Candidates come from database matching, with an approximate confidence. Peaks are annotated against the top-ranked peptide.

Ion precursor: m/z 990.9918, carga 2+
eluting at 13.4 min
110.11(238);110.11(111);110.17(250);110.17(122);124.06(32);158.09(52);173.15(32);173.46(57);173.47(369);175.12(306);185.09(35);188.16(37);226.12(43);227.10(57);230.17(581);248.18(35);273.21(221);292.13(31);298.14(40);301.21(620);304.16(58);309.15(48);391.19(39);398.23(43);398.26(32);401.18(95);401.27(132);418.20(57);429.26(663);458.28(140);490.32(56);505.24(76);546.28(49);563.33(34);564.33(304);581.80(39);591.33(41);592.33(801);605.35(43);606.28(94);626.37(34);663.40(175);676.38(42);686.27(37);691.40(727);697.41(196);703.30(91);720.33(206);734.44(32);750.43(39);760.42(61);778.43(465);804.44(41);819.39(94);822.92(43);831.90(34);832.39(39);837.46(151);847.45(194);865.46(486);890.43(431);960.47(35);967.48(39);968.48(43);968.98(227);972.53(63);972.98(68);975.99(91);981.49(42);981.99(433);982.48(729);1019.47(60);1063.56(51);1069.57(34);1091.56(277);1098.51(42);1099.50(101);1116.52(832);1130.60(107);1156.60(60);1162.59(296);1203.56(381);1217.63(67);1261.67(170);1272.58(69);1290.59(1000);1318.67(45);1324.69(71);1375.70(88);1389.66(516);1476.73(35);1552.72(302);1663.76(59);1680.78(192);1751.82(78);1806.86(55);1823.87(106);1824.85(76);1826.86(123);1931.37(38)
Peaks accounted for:
175.12 y_1 +R
304.16 y_2 +E
418.20 y_3 +N
505.24 y_4 +S
606.28 y_5 +T
720.33 y_6 +N
819.39 y_7 +V
890.43 y_8 +A
1019.47 y_9 +E
1116.52 y_10 +P
1203.56 y_11 +S
1290.59 y_12 +S
1389.66 y_13 +V
1552.72 y_14 +Y
1680.78 y_15 +Q
301.21 b_1 +[TMT6plex]-A
429.26 b_2 +Q
592.33 b_3 +Y
691.40 b_4 +V
778.43 b_5 +S
865.46 b_6 +S
1091.56 b_8 +PE
1162.59 b_9 +A
1261.67 b_10 +V
1375.70 b_11 +N
1806.86 b_15
158.09 y_1-17
401.18 y_3-17
703.30 y_6-17
1098.51 y_10-18
1099.50 y_10-17
1272.58 y_12-18
1663.76 y_15-17
831.90 y_15-18(2+)
760.42 b_5-18
847.45 b_6-18
273.21 a_1
401.27 a_2
564.33 a_3
663.40 a_4
750.43 a_5
837.46 a_6
1063.56 a_8
981.99 parent-18(2+)
982.48 parent-17(2+)
185.09 int. SP
227.10 int. PE
292.13 int. QY
298.14 int. PEA
391.19 int. QYV
230.17 tag ion
Best hit: [TMT6plex]-AQYVSSPEAVNTSNER, confident
Calculated mass: 1979.9751 Da
Mass error: -3.1 ppm
Cleavages seen: 15 of 15
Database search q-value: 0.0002
Source protein: Cinnamyl-alcohol dehydrogenase-like protein (CTHT_0001570, G0RZ36)
Protein's organism: Chaetomium thermophilum
Observed mass: 1979.969 Da
Residues the ladder does not order: none

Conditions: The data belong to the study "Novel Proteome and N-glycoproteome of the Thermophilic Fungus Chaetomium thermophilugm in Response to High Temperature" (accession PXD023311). Organism: Thermochaetoides thermophila. Conditions of this sample: strain: CGMCC 3.17990; material: mycelium; medium: CCM medium; time: 3 days growth; temperature: 30, 50 and 55 °C mixed in one TMT set; fraction: 10. The protein sample was treated with trypsin for digestion. Mass spectrometer: Q Exactive Plus. Fragmentation method: HCD.